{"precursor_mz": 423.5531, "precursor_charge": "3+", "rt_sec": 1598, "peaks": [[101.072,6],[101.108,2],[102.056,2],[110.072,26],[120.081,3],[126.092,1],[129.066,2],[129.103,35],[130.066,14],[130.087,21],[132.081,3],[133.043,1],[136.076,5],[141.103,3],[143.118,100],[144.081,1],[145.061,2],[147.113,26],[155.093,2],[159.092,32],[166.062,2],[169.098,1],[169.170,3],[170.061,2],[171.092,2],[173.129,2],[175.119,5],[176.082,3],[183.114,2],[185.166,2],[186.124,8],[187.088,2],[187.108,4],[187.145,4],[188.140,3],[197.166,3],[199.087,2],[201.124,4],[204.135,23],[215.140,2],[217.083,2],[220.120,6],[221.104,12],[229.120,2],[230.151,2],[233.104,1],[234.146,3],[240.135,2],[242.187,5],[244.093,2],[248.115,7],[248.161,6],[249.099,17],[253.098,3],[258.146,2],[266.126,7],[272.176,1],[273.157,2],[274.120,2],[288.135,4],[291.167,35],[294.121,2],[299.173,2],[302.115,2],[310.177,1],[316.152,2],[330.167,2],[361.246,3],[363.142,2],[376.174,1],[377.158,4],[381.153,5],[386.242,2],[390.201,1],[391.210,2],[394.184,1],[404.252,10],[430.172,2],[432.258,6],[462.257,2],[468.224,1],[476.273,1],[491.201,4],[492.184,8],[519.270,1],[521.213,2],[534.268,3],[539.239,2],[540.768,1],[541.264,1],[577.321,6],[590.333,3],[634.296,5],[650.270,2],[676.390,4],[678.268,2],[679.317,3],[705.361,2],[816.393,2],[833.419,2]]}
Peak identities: 147.113 is y1 +K, 204.135 is y2 +G, 291.167 is y3 +S, 404.252 is y4 +L, 590.333 is y5 +W, 705.361 is y6 +D, 833.419 is y7 +Q, 299.173 is b2 +(cam)-IQ, 679.317 is b5 +HQD, 129.103 is y1-H2O, 130.087 is y1-NH3, 186.124 is y2-H2O, 187.108 is y2-NH3, 273.157 is y3-H2O, 386.242 is y4-H2O, 816.393 is y7-NH3, 540.768 is y9-H2O++, 541.264 is y9-NH3++, 143.118 is a1, 145.061 is SG internal, 173.129 is LS-CO internal, 183.114 is LS-H2O internal, 201.124 is LS internal, 240.135 is LSG-H2O internal, 244.093 is QD internal, 258.146 is LSG internal, 266.126 is QH internal, 274.120 is DW-CO internal, 302.115 is DW internal, 381.153 is HQD internal, 394.184 is QHQ internal, 430.172 is QDW internal, 101.072 is Imm-Q, 101.108 is Imm-K, 110.072 is Imm-H, 159.092 is Imm-W
Peptide candidates: {"(cam)-IQHQDWLSGK": "70%", "none of these": "30%"}

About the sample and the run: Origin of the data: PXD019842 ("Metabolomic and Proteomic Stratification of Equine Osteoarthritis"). Sample from Equus caballus. Experimental condition: material: synovial fluid; extract: native (no depletion). Protein cleavage by trypsin. Tandem mass spectra were obtained on Q Exactive.